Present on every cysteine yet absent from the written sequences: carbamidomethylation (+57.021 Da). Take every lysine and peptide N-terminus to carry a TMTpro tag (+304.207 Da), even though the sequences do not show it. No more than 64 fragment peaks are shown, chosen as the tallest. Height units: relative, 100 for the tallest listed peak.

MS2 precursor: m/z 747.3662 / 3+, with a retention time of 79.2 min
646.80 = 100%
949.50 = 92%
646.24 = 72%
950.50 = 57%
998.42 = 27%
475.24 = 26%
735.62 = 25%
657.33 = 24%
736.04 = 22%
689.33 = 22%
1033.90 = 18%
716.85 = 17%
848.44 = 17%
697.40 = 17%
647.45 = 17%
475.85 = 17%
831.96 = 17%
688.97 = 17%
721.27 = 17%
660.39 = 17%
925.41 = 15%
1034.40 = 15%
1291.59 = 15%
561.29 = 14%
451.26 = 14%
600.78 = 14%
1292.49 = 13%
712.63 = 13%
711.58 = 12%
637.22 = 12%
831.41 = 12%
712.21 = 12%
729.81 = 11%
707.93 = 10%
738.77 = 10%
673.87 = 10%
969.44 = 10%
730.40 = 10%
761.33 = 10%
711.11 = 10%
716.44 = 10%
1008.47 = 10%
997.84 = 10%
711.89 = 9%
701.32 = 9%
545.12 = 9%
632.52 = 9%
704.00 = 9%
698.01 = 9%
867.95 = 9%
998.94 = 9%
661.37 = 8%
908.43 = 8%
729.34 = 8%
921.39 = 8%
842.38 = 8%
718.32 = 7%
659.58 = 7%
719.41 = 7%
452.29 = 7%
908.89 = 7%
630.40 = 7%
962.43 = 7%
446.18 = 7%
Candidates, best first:
1. TVDDLTPWSCTVDEAAR (99%)
Mods: only the fixed ones; Molecular formula: C89[13C]7H151N23[15N]2O34S; Precursor error: +0.7 ppm; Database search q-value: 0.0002; Protein match: Uncharacterized protein (KY5_2498, A0A291Q7L7); Position in protein: 136-152; Observed mass: 2239.077 Da; Stretches of unproven order: T1-L5, P7-W8, A15-R17
What each peak is: 446.18 -> y4, 561.29 -> y5, 646.24 -> y11^2, 660.39 -> y6, 661.37 -> y6 13C, 761.33 -> y7, 831.41 -> b12-18^2 or b5-17, 848.44 -> b5, 908.89 -> y16-18^2, 921.39 -> y8, 949.50 -> b6, 950.50 -> b6 13C, 962.43 -> b14^2, 1008.47 -> y9, 1291.59 -> y11, 1292.49 -> y11 13C

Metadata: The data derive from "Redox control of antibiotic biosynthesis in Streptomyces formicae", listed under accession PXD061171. Source organism: Streptomyces formicae. Recorded for this sample: material: whole-cell biomass; medium: SFM agar; time: 5 days growth. Proteins were subjected to digestion with trypsin. Precursors were fragmented using CID; instrument: Orbitrap Eclipse. The fragment scans are low resolution (about ±0.5 m/z).